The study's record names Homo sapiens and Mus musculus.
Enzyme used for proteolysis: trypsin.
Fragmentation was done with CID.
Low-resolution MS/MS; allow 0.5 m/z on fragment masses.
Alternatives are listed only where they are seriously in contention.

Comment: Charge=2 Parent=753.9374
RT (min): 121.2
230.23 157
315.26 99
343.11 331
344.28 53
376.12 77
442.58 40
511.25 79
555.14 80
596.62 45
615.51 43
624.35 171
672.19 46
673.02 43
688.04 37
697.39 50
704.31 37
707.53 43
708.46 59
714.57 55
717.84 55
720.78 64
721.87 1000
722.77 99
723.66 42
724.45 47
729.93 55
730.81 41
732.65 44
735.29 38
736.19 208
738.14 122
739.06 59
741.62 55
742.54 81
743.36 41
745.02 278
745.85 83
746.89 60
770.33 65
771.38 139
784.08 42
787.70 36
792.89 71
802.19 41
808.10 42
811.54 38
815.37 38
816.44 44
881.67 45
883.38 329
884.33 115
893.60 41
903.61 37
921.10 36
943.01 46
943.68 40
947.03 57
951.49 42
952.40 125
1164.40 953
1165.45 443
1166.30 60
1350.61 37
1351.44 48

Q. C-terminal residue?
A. Residue: arginine (R).

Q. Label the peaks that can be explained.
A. a1 (315.26), b1 (343.11), b3 (511.25), y5 (555.14), b4 (624.35), p-H2O++ (745.02), y8 (883.38), y8 iso1 (884.33), b7 (952.40), y11 (1164.40), y11 iso1 (1165.45)

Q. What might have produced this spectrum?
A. (+229.16)-LPALPC(+57.02)APPSVR - 0.98

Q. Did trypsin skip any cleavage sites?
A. Zero missed sites.

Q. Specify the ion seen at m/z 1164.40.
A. You are looking at y11 at m/z 1164.40, which corresponds to the last 11 residues (PALPCAPPSVR), charge 1+.

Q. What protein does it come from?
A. Immunoglobulin superfamily containing leucine-rich repeat protein 2 (Islr2, Q5RKR3, Mus musculus), residues 225 to 236.

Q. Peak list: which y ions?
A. y5, y8 and y11.